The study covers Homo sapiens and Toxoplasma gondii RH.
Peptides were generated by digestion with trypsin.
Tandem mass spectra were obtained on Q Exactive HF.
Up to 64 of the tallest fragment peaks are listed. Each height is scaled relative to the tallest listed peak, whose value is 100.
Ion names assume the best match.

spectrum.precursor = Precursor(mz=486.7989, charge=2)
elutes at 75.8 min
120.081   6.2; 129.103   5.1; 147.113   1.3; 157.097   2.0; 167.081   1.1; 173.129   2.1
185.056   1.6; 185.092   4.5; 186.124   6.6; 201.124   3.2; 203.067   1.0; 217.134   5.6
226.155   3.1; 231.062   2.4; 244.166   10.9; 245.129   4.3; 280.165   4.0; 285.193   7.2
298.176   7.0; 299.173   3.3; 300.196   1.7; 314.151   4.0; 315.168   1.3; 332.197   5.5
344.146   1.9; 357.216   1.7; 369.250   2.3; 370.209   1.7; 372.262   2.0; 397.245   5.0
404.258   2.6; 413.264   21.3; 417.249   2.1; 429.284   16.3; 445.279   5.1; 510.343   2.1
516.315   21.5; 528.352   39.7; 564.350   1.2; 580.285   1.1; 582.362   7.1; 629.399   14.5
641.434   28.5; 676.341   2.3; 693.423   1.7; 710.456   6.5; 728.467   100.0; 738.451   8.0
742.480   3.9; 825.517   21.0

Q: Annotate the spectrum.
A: 728.47 is y7+, 528.35 is y5+, 641.43 is y6+, 413.26 is y8++, 825.52 is y8+, 429.28 is y4+, 244.17 is y2+, 285.19 is internal VGK, 582.36 is internal PSIVGK, 298.18 is internal PSI, 186.12 is internal GK, 710.46 is y7-H2O+, 120.08 is Imm-F, 217.13 is a2+, 129.10 is y1-H2O+, 397.25 is internal PSIV, 185.09 is internal PS, 245.13 is b2+, 280.17 is internal PSI-H2O, 314.15 is b3-H2O+, 201.12 is internal SI, 226.16 is y2-H2O+, 404.26 is y8-H2O++, 173.13 is internal SI-CO, 372.26 is y3+, 157.10 is internal VG, 357.22 is internal SIVG, 147.11 is y1+, 167.08 is internal PS-H2O

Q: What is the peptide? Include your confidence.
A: FPSIVGKPK (almost certain)

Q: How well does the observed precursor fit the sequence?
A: The error is +2.9 ppm relative to the theoretical m/z of 486.7975.

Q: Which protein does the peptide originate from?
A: Actin (ACT1, P53476, Toxoplasma gondii), residues 32 to 40.

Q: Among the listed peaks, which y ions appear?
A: y1, y2, y3, y4, y5, y6, y7 and y8.